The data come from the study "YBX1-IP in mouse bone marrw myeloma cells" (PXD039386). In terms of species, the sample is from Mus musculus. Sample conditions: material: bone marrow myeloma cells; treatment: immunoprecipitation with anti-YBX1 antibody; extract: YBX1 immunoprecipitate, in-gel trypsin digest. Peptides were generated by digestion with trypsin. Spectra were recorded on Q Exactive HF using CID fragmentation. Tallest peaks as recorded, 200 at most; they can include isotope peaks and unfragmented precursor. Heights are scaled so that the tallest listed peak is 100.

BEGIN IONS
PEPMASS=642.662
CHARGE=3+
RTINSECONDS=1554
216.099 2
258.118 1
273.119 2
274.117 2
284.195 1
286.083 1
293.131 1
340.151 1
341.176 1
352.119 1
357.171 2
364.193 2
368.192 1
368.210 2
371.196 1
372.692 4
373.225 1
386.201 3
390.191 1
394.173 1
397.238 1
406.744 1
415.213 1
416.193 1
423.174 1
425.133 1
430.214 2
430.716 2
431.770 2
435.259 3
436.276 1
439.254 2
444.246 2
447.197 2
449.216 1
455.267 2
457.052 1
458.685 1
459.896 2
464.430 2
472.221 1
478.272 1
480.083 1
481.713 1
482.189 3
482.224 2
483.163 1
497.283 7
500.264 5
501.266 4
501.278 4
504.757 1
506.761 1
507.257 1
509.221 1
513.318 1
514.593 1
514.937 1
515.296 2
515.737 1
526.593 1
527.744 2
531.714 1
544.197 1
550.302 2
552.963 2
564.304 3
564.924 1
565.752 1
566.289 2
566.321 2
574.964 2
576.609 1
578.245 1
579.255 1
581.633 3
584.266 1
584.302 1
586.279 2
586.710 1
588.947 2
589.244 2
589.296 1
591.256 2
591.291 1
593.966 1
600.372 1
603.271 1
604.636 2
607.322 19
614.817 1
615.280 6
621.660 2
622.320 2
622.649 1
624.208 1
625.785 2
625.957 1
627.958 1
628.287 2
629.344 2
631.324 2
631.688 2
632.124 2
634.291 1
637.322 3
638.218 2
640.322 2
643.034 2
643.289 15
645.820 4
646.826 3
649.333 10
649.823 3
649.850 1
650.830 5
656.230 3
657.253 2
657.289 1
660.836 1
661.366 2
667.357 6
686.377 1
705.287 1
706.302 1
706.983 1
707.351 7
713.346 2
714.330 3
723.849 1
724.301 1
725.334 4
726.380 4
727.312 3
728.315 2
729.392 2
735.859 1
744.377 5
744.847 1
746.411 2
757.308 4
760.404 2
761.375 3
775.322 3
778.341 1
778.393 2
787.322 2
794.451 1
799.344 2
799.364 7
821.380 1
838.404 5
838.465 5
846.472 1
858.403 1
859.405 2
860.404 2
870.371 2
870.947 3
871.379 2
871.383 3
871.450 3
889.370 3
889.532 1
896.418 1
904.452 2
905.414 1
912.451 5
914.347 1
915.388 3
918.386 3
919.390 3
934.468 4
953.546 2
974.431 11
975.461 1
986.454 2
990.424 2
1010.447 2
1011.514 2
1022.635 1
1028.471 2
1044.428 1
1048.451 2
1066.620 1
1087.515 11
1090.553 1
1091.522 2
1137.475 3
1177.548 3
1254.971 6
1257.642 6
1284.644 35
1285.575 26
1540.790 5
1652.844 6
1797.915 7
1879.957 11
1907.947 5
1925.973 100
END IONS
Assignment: [Carbamidomethyl]-AGSLKDPLLDDHGDFIR
Probability: 0.85
Could also be: another sequence or form 0.15
Mods: carbamidomethylation on the N-terminus; Molecular formula: C84H132N24O28; Share of listed intensity explained: 30%; Bond coverage: 12 of 16; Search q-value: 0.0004; Taxon: Mus musculus
Labelled peaks: y4+ at 550.302; y5+ at 607.322; y6+ at 744.377; y6++ at 372.692; y7+ at 859.405; y7++ at 430.214; y8+ at 974.431; y9+ at 1087.515; y11++ at 649.333; y13+ at 1540.790; y15++ at 870.947; y16+ at 1797.915; b3+ at 273.119; b4+ at 386.201; b7+ at 726.380; y11-H2O++ at 640.322; b4-H2O+ at 368.192; p+ at 1925.973; y15++ M+1 at 871.450